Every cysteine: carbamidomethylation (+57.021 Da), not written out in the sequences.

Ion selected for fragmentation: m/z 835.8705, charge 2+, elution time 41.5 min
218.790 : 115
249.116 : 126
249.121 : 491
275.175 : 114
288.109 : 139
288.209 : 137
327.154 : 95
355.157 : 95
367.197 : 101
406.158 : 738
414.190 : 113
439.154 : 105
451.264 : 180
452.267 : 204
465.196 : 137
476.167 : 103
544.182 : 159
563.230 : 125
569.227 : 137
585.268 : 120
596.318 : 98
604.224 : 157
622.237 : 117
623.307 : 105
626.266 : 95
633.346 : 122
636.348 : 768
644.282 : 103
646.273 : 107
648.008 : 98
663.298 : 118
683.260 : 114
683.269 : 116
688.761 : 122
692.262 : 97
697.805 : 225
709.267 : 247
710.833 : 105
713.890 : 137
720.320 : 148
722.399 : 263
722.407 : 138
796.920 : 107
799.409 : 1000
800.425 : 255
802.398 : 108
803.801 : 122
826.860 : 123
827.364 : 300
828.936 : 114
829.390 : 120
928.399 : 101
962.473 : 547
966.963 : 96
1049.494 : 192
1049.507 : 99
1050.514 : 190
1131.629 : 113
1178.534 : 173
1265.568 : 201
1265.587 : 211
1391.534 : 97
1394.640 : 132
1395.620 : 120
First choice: FEESESYYNAYLR (firm)
Mods: none
Chemical formula: C76H103N17O26
Monoisotopic mass: 1669.7260 Da
Share of listed intensity explained: 47%
Bonds covered: 8 of 12
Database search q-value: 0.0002
Protein: ArnR1-like winged helix-turn-helix domain-containing protein (NEF87_001435, A0ABY6HNQ6)
Protein positions: 31-43
Protein's organism: Candidatus Lokiarchaeum
Stretches of unproven order: F1-E2, N9-A10, Y11-R13
Fragment ions: 799.409 -> y6; 636.348 -> y5; 406.158 -> b3; 962.473 -> y7; 249.121 -> a2; 827.364 -> precursor-NH3^2+; 709.267 -> b6; 697.805 -> y11^2+; 1265.587 -> y10; 451.264 -> y3; 1178.534 -> y9; 604.224 -> b5-H2O; 1394.640 -> y11; 826.860 -> precursor-H2O^2+; 622.237 -> b5; 1049.507 -> y8

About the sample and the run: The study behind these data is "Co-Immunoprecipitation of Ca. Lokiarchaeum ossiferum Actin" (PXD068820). The sample comes from Candidatus Lokiarchaeum ossiferum. Conditions of this sample: material: formaldehyde-crosslinked cell lysate; treatment: anti-Lokiactin antibody pull-down; extract: immunoprecipitation, on-bead digest. Proteolytic enzyme: trypsin. Tandem mass spectra were obtained on timsTOF HT.